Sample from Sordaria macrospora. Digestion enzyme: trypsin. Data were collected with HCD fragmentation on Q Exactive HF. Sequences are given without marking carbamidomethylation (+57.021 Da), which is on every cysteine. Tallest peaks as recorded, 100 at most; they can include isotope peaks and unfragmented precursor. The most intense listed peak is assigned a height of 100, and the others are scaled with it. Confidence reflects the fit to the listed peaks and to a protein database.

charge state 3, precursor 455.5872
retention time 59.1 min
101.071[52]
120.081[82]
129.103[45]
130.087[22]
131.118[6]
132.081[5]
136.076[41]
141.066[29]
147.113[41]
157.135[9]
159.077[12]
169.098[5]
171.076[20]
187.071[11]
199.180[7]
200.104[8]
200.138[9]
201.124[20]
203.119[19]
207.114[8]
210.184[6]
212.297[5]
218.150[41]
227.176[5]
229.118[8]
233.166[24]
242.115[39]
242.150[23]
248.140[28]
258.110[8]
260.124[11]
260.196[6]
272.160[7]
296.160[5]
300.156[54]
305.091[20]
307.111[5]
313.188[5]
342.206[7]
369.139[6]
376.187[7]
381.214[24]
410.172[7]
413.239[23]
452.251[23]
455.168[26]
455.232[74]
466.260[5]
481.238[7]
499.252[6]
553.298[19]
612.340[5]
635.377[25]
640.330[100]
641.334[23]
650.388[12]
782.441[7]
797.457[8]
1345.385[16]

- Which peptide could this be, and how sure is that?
  ADLLQAISTAYAK
Posterior probability: 0.99

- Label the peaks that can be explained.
  101.071  immonium Q
129.103  y1-H2O+
130.087  y1-NH3+
136.076  immonium Y
147.113  y1+
159.077  a2+
187.071  b2+
199.180  int LL-CO
200.104  int QA
200.138  y2-H2O+
201.124  y2-NH3+
218.150  y2+
227.176  int LL
229.118  int DL
242.115  int STA-H2O
242.150  int LQ
260.124  int STA
272.160  a3+
300.156  b3+
313.188  int LQA
381.214  y3+
413.239  b4+
452.251  y4+
553.298  y5+
612.340  b6+
640.330  y6+
641.334  y6+ 13C

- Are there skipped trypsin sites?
  No.

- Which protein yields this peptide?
  Orotate phosphoribosyltransferase (URA5, P18904), residues 45 to 57 (not unique: other genes encoding it, 1).

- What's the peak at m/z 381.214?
  m/z 381.214 is identified as y3+, representing the last 3 residues (YAK), charge 1+.